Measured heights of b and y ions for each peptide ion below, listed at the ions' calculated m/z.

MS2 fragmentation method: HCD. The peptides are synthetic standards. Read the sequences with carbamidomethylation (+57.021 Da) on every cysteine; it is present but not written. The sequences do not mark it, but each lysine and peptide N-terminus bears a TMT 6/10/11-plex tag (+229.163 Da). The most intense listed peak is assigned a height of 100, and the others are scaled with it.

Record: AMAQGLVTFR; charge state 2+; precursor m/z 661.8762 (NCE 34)
```text
175.119   100% = y1
301.207   86% = b1
322.187   16% = y2
423.235   14% = y3
432.248   43% = b2
503.285   26% = b3
522.303   8% = y4
631.344   27% = b4
635.388   4% = y5
688.365   53% = b5
692.409   18% = y6
801.449   47% = b6
820.468   12% = y7
891.505   22% = y8
900.517   28% = b7
1001.565   13% = b8
1022.545   26% = y9
1148.634   5% = b9
```

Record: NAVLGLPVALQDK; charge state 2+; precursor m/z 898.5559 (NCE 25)
```text
344.213   10% = b1
376.276   48% = y1
415.250   17% = b2
491.303   9% = y2
500.305   2% = y7^2+
514.319   42% = b3
619.361   12% = y3
627.403   42% = b4
641.900   1% = y10^2+
684.424   24% = b5
732.445   10% = y4
797.508   91% = b6
803.482   12% = y5
902.551   2% = y6
993.629   8% = b8
999.604   100% = y7
1064.667   6% = b9
1112.688   8% = y8
1169.709   39% = y9
1177.751   7% = b10
1282.793   33% = y10
1305.809   4% = b11
1381.862   11% = y11
1420.836   23% = b12
1452.899   6% = y12
```

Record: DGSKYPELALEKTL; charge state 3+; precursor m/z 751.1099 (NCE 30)
```text
345.197   42% = b1
402.219   3% = b2
423.758   31% = b4^2+
489.251   5% = b3
505.290   100% = b5^2+
553.816   5% = b6^2+
590.407   26% = y3
618.337   96% = b7^2+
621.879   8% = y9^2+
674.879   68% = b8^2+
710.398   81% = b9^2+
719.450   44% = y4
766.940   33% = b10^2+
831.461   22% = b11^2+
832.534   26% = y5
846.509   5% = b4
903.571   25% = y6
954.066   26% = y13^2+
1009.572   9% = b5
1016.655   18% = y7
1145.698   4% = y8
1242.751   30% = y9
```

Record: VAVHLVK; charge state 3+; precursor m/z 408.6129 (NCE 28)
```text
318.705   100% = b4^2+
329.239   2% = b1
363.247   11% = y4^2+
375.247   26% = b5^2+
376.276   47% = y1
400.276   19% = b2
424.781   3% = b6^2+
475.344   95% = y2
499.344   96% = b3
588.428   51% = y3
636.403   20% = b4
725.487   2% = y4
749.487   1% = b5
```

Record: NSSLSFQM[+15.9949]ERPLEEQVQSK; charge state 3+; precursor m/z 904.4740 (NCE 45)
```text
344.213   65% = b1
376.276   74% = y1
431.245   52% = b2
463.308   72% = y2
518.277   100% = b3
591.366   53% = y3
631.361   67% = b4
690.435   39% = y4
718.393   99% = b5
721.912   8% = y10^2+
818.493   18% = y5
865.462   33% = b6
947.536   19% = y6
993.520   35% = b7
1076.578   24% = y7
1286.715   27% = y9
```

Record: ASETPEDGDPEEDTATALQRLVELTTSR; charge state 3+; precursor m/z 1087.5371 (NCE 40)
```text
175.119   18% = y1
262.151   3% = y2
301.207   16% = b1
363.199   3% = y3
388.239   10% = b2
464.246   5% = y4
517.282   32% = b3
537.817   1% = y9^2+
577.330   15% = y5
618.330   35% = b4
658.388   3% = y11^2+
693.907   3% = y12^2+
706.373   7% = y6
744.431   2% = y13^2+
779.949   3% = y14^2+
805.441   6% = y7
830.473   42% = y15^2+
844.425   6% = b6
887.987   7% = y16^2+
918.525   10% = y8
952.508   9% = y17^2+
959.452   21% = b7
1016.473   3% = b8
1065.556   100% = y19^2+
1131.500   42% = b9
1151.580   13% = y21^2+
1209.093   2% = y22^2+
1322.141   2% = y24^2+
1357.596   2% = b11
```

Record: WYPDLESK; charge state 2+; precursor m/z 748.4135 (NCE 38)
```text
376.276   20% = y1
416.250   100% = b1
459.261   4% = y6^2+
463.308   41% = y2
540.792   2% = y7^2+
579.313   50% = b2
592.350   16% = y3
705.434   43% = y4
791.393   26% = b4
820.461   9% = y5
904.477   4% = b5
917.514   74% = y6
1033.519   6% = b6
1080.578   22% = y7
1120.551   2% = b7
```

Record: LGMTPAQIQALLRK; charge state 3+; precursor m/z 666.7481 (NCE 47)
```text
266.692   3% = y2^2+
343.254   40% = b1
376.276   69% = y1
400.276   56% = b2
479.324   4% = y6^2+
531.316   62% = b3
535.866   2% = y7^2+
599.895   4% = y8^2+
632.364   100% = b4
635.414   2% = y9^2+
645.461   6% = y3
683.940   24% = y10^2+
734.464   5% = y11^2+
758.545   6% = y4
800.454   32% = b6
828.495   3% = y13^2+
829.582   12% = y5
928.512   30% = b7
957.641   17% = y6
1041.596   5% = b8
1070.725   14% = y7
1198.783   7% = y8
1269.820   7% = y9
1366.873   23% = y10
```

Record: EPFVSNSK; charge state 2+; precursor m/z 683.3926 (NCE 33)
```text
359.213   100% = b1
376.276   9% = y1
456.266   3% = b2
463.308   10% = y2
504.290   12% = y7^2+
577.351   9% = y3
603.334   9% = b3
664.383   30% = y4
702.402   12% = b4
763.451   10% = y5
789.434   3% = b5
903.477   3% = b6
910.520   4% = y6
1007.572   63% = y7
```